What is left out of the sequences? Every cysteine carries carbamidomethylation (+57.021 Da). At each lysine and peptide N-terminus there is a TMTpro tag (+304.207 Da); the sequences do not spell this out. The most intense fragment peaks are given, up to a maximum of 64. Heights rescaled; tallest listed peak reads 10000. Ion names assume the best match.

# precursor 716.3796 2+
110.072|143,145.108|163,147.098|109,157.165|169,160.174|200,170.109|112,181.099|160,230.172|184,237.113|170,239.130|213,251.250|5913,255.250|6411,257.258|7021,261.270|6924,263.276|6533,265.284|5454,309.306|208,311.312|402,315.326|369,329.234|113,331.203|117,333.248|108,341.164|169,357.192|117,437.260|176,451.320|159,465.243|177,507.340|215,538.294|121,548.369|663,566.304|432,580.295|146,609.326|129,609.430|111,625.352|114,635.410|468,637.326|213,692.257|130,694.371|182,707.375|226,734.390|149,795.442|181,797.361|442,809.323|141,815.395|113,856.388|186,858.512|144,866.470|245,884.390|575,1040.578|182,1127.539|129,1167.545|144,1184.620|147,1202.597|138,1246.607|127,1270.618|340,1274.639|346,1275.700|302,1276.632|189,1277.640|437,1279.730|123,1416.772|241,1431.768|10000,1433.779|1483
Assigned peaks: 548.369 y2, 884.390 b5, 635.410 y3, 797.361 b4, 566.304 b2, 866.470 y5, 707.375 prec-H2O²⁺, 637.326 b3, 795.442 y4, 465.243 b1, 451.320 y1, 609.326 a3, 538.294 a2
Assignment: CTACSPK 90%
Molecular formula: C47[13C]14H104N12[15N]4O18S2 | Monoisotopic mass: 1430.7507 Da | Intensity explained: 7% | Measured neutral mass: 1430.745 Da

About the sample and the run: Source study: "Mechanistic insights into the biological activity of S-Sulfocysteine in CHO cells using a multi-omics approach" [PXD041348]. Organism of origin: Cricetulus griseus. Recorded for this sample: run type: fraction series; strain: CHO-K1 GS; material: cells; extract: tryptic peptides, high pH reversed-phase fraction; fraction: fraction 3. The peptides come from proteins digested with trypsin. Analysis was carried out on timsTOF Pro.